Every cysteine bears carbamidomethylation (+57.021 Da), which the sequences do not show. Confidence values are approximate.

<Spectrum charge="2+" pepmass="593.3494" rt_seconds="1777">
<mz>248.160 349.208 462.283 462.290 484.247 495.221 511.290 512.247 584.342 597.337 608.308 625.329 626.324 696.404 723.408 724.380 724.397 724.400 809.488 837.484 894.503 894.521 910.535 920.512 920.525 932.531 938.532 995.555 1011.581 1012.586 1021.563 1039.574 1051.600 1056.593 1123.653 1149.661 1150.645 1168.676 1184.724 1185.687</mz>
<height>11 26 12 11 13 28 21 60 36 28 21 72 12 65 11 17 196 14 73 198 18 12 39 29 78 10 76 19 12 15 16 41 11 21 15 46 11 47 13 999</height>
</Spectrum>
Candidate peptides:
#1 PREEIVLTTK, 0.99
Modified residues: none
Calculated monoisotopic mass: 1184.6765 Da
Precursor mass error: +6.5 ppm
Share of listed intensity explained: 80%
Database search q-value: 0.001
Termini: one end was not made by the enzyme
Peak assignments: 248.160 = y2; 349.208 = y3; 462.290 = y4; 495.221 = b4-17; 511.290 = b9-18^2; 512.247 = b4; 584.342 = prec-18^2; 597.337 = a5; 608.308 = b5-17; 625.329 = b5; 696.404 = a6; 724.400 = b6; 809.488 = a7; 837.484 = b7; 910.535 = a8; 920.525 = b8-18; 932.531 = y8; 938.532 = b8; 1011.581 = a9; 1012.586 = a9+i; 1021.563 = b9-18; 1039.574 = b9; 1185.687 = prec

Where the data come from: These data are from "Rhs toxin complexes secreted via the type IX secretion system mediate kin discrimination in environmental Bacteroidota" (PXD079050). Species of origin: Chryseobacterium nematophagum. Proteins were subjected to digestion with trypsin. The mass spectrometer was timsTOF HT.